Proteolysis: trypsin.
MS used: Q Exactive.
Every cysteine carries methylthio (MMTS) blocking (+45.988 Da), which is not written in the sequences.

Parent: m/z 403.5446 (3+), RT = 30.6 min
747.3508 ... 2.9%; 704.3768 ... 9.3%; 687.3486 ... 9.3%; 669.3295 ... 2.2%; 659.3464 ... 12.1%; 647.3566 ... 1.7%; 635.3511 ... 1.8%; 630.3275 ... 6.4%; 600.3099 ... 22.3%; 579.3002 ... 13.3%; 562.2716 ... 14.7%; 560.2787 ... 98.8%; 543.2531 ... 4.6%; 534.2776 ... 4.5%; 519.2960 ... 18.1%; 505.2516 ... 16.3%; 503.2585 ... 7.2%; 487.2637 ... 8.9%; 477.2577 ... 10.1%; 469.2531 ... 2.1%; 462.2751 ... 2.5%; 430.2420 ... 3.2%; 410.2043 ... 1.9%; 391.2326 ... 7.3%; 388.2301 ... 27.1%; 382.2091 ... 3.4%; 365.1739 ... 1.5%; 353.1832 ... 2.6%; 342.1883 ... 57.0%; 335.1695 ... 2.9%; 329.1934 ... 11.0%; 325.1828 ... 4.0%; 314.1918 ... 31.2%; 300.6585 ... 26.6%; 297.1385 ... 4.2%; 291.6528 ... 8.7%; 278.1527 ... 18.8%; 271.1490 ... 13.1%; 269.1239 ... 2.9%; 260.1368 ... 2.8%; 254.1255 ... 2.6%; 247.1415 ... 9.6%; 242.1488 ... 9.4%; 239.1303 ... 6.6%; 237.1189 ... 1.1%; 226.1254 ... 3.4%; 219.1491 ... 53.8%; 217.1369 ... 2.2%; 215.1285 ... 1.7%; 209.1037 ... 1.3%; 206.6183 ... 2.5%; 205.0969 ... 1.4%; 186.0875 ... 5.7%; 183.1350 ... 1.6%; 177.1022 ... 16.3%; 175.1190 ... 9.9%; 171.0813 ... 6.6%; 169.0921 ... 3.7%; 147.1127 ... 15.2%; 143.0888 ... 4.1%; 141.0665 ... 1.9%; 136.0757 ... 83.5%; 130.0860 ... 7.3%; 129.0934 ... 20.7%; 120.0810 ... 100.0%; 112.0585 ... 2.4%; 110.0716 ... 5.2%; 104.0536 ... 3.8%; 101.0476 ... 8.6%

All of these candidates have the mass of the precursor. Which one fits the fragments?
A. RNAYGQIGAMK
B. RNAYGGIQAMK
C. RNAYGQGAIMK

Candidate C: RNAYGQGAIMK. Match counts for b and y ions: 9 for A, 10 for B and 12 for C.

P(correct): 99%
Peak labels: immonium M 104.0536; y1-NH3 130.0860; immonium Y 136.0757; y1 147.1127; internal GAI 242.1488; b2-NH3 254.1255; b2 271.1490; y2 278.1527; a3 314.1918; b3 342.1883; b7-H2O^2+ 365.1739; y3 391.2326; y4 462.2751; a4 477.2577; b4 505.2516; y5 519.2960; a5 534.2776; b5 562.2716; y6-NH3 630.3275; y6 647.3566; y7-NH3 687.3486; y7 704.3768; b7 747.3508